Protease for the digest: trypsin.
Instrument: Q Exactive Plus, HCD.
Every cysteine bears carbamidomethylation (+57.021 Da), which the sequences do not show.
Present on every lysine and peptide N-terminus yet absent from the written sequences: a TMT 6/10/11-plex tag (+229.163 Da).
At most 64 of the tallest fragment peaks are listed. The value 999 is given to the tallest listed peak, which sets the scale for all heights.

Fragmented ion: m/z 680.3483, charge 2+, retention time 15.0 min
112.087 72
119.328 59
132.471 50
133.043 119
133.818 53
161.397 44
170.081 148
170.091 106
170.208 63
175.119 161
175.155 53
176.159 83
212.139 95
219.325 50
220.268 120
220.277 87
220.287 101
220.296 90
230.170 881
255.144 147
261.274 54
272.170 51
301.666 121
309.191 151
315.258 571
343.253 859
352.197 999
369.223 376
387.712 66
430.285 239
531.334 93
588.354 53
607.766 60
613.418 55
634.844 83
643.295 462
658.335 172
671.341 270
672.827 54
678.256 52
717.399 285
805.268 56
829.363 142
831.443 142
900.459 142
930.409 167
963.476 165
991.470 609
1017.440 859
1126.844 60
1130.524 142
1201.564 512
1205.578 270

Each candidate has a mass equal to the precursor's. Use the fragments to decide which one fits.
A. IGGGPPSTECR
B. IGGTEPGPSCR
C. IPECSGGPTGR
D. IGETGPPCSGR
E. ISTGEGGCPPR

The answer is E. Matched b and y ions stand at 3 for A, 3 for B, 3 for C, 3 for D and 14 for E.

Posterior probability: 0.99
Matched peaks: 175.12 is y1 | 272.17 is y2 | 369.22 is y3 | 643.30 is y6 | 829.36 is y8 | 930.41 is y9 | 1017.44 is y10 | 343.25 is b1 | 430.29 is b2 | 531.33 is b3 | 588.35 is b4 | 717.40 is b5 | 831.44 is b7 | 991.47 is b8 | 255.14 is y2-NH3 | 352.20 is y3-NH3 | 315.26 is a1 | 963.48 is a8 | 671.34 is p-H2O^2+ | 112.09 is R-NH3 immonium | 133.04 is C(cam) immonium | 230.17 is cleaved tag